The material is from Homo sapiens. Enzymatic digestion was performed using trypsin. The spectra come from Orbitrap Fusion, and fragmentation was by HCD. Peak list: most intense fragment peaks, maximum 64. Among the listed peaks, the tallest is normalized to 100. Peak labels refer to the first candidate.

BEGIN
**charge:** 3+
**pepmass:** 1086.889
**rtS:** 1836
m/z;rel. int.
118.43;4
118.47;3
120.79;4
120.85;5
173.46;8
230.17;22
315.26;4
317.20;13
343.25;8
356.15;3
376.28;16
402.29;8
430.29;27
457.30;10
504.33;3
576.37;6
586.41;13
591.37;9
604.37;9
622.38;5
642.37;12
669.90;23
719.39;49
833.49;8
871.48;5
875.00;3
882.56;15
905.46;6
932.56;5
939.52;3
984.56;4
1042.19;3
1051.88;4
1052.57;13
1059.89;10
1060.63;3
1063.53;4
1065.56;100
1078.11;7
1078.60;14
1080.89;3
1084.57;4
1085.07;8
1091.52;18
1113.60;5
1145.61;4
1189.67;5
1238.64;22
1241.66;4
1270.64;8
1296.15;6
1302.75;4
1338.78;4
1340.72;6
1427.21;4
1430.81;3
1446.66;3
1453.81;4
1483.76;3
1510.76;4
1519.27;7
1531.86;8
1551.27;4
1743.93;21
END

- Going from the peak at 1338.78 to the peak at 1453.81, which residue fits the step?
  Taking the difference yields 115.03, in agreement with aspartate (D), residue mass 115.03.

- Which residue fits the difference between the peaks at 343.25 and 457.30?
  Subtraction gives 114.05, which matches the residue mass of asparagine (N) (114.04).

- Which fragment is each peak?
  - whole tag, 230.17
- a1, 315.26
- b1, 343.25
- internal EPE, 356.15
- y1, 376.28
- b2, 457.30
- a3, 576.37
- y3, 586.41
- b3, 604.37
- y9(2+), 669.90
- b4, 719.39
- y6, 882.56
- b6, 905.46
- y16-CH4SO(2+), 1052.57
- a8, 1063.53
- prec-CH4SO(3+), 1065.56
- prec-H2O(3+), 1080.89
- y16(2+), 1084.57
- y16(2+) isotope, 1085.07
- b8, 1091.52
- y20-CH4SO(2+), 1238.64
- y20(2+), 1270.64
- y9, 1338.78
- b11, 1446.66
- y10, 1453.81

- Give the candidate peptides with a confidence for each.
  {"[+229.1629]-LNFN[+0.9840]GEGEPEELM[+15.9949]VDNWRPAQPLK[+229.1629]": "very high"}

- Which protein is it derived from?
  Carbonic anhydrase 2 (CA2, P00918), residues 228 to 251.

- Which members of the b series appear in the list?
  b1, b2, b3, b4, b6, b8 and b11.

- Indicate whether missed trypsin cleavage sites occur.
  Missed cleavages: none.

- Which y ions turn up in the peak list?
  y1, y3, y6, y9, y10, y16 and y20.